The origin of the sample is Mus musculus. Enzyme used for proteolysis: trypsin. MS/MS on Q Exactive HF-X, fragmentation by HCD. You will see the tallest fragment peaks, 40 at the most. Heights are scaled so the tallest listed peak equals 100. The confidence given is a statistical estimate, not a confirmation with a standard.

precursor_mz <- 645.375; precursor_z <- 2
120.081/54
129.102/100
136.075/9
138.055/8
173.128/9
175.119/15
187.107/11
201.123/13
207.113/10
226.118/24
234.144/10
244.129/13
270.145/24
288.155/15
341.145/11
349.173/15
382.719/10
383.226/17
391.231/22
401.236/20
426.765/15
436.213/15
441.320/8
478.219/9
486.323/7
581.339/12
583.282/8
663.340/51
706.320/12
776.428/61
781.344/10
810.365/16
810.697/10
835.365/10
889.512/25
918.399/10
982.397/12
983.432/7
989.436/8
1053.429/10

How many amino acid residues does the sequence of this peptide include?
12 amino acid residues.

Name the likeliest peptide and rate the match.
LSSLIIGSSKER (prob. 99%)

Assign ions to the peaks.
a2	173.128
y1	175.119
b2	201.123
b3-H2O	270.145
b3	288.155
b4-H2O	383.226
b4	401.236
y6	663.340
y7	776.428
y8	889.512

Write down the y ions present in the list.
y1, y6, y7 and y8.

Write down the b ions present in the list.
b2, b3 and b4.

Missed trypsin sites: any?
No cut occurred after K10, so the count is 1.

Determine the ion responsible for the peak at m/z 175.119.
For m/z 175.119, the assignment is y1: the last residue (R), charge 1+.